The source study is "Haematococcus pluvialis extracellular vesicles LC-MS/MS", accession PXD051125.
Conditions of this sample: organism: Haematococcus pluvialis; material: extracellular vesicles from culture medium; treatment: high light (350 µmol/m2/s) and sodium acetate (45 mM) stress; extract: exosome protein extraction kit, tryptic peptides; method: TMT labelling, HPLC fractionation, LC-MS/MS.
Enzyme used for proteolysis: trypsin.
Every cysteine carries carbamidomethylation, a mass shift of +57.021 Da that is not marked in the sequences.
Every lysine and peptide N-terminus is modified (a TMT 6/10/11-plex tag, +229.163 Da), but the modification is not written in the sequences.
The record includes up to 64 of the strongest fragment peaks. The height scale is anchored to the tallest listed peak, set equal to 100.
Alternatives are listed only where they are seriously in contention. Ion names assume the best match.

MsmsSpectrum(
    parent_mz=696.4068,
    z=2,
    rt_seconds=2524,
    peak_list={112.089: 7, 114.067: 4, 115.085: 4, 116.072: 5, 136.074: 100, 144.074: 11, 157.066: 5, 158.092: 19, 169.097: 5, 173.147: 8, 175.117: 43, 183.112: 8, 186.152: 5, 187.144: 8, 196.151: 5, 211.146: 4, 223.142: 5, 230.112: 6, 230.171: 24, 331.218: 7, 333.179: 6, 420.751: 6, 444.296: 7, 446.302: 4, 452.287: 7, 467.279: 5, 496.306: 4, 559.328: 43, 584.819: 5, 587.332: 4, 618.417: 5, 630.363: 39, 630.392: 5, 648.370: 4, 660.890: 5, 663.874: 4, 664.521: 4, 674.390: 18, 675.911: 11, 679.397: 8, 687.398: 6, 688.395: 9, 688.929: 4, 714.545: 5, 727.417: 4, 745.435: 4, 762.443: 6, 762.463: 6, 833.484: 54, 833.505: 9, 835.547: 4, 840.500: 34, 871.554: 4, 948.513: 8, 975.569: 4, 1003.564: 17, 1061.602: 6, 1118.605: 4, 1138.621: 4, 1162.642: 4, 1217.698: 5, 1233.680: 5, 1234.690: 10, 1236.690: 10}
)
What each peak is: y1 at 175.117, y6 at 762.443, y7 at 833.484, y8 at 948.513, y9 at 1061.602, b1 at 331.218, b2 at 444.296, b3 at 559.328, b4 at 630.363, b5 at 727.417, b6 at 840.500, b7 at 1003.564, b9 at 1217.698, y1-17 at 158.092, y5-17 at 648.370, a7 at 975.569, precursor-18^2 at 687.398, internal AP at 169.097, internal PL at 211.146, immonium Y at 136.074, cleaved tag at 230.171
Call: TLDAPLYLTR, very strong, 99%
Modified residues: only the fixed ones
Elemental formula: C61[13C]4H107N14[15N]O18
Calculated mass: 1390.8023 Da
Matched intensity: 62%
Order taken from the database: L8-T9